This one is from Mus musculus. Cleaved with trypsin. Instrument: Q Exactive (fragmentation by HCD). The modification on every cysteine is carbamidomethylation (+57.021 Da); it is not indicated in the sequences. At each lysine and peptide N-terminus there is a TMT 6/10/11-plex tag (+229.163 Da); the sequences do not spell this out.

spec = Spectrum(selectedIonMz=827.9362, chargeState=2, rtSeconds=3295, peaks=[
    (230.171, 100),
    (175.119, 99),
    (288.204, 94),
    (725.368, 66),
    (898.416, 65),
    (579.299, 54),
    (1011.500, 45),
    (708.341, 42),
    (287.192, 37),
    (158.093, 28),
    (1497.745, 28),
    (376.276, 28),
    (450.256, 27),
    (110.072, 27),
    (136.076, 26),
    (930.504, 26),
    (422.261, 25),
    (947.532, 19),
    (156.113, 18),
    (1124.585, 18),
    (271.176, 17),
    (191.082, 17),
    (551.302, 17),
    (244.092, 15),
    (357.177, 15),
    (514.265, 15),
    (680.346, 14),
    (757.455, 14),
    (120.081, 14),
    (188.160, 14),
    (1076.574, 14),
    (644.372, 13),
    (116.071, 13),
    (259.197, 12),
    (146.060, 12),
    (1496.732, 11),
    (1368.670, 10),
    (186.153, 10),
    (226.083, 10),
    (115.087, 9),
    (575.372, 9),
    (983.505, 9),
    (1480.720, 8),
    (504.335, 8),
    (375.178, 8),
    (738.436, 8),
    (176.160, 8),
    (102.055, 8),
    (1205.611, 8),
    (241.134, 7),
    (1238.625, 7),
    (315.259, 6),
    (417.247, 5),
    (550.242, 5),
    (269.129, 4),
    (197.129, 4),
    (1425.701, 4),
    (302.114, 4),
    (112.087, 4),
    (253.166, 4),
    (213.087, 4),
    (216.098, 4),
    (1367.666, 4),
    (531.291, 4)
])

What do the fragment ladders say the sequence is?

The neutral mass is 1653.858 Da for the 2+ precursor at m/z 827.9362.

Starting from water plus a proton (19.018), the y series reads from the C-terminus:
y1 175.119: +156.101 = R
y2 288.204: +113.085 = L/I
y3 417.247: +129.043 = E
y4 531.291: +114.044 = N
y5 644.372: +113.081 = L/I
y6 757.455: +113.083 = L/I
y7 947.532: +190.077 = W(+3.99)
y8 1076.574: +129.042 = E
y9 1205.611: +129.037 = E
y10 1368.670: +163.059 = Y
Beyond the last y ion, up to the whole peptide (MH+): 286.20 = G with the terminal +229.16

b ladder (N-terminus first), start = proton (1.007):
b1 287.192: +286.185 = G with the terminal +229.16
b2 450.256: +163.064 = Y
b3 579.299: +129.043 = E
b4 708.341: +129.042 = E
b5 898.416: +190.075 = W(+3.99)
b6 1011.500: +113.084 = L/I
b7 1124.585: +113.085 = L/I
b8 1238.625: +114.040 = N
b9 1367.666: +129.041 = E
Spacing between the final b ion and MH+ minus water: 269.19 = a gap that could be L/I + R

Record: peptide GYEEW(kyn)LLNEIR, matched; mass 1653.857 Da, calculated. The steps do not tell L from I, so the letters chosen there are not shown by the ladders.

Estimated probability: 90%
Annotation: [(230.171, "whole tag"), (175.119, "y1"), (288.204, "y2"), (898.416, "b5"), (579.299, "b3"), (1011.500, "b6"), (708.341, "b4"), (287.192, "b1"), (158.093, "y1-NH3"), (450.256, "b2"), (136.076, "imm(Y)"), (930.504, "y7-NH3"), (422.261, "a2"), (947.532, "y7"), (1124.585, "b7"), (271.176, "y2-NH3"), (551.302, "a3"), (244.092, "NE internal"), (357.177, "LNE internal"), (514.265, "y4-NH3"), (680.346, "a4"), (757.455, "y6"), (1076.574, "y8"), (644.372, "y5"), (259.197, "a1"), (1368.670, "y10"), (226.083, "NE-H2O internal"), (983.505, "a6"), (102.055, "imm(E)"), (1205.611, "y9"), (1238.625, "b8"), (417.247, "y3"), (112.087, "imm(R-NH3)"), (216.098, "NE-CO internal"), (1367.666, "b9"), (531.291, "y4")]